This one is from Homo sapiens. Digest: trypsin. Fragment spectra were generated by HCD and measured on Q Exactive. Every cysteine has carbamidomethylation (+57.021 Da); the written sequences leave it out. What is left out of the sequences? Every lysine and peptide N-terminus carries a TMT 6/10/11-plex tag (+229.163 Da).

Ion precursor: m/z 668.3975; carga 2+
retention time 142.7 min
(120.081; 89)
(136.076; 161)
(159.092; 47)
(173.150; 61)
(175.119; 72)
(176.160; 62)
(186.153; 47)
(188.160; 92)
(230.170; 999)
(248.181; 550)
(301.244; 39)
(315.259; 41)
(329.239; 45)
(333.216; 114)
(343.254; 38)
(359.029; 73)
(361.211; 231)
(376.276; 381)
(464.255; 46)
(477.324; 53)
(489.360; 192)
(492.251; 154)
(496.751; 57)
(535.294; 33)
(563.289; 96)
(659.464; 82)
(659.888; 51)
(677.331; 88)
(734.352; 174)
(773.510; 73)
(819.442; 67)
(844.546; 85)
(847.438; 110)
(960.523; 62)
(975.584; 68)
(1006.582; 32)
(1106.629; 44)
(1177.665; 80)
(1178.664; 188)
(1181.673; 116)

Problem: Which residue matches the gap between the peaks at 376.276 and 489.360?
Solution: The difference is 113.084, which corresponds to leucine or isoleucine (L/I), residue mass 113.084.

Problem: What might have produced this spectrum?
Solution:
- MMANGILK (0.99)

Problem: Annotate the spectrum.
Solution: 230.170 [whole tag]; 376.276 [y1]; 361.211 [b1]; 489.360 [y2]; 734.352 [b5]; 492.251 [b2]; 333.216 [a1]; 847.438 [b6]; 563.289 [b3]; 677.331 [b4]; 844.546 [y6]; 659.464 [y4]; 773.510 [y5]; 975.584 [y7]; 819.442 [a6]; 960.523 [b7]; 659.888 [prec-NH3 2+]; 464.255 [a2]; 535.294 [a3]

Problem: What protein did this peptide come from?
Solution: Adenosylhomocysteinase (AHCY, P23526), residues 167 to 174.

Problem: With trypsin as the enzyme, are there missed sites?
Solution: Missed cleavages: none.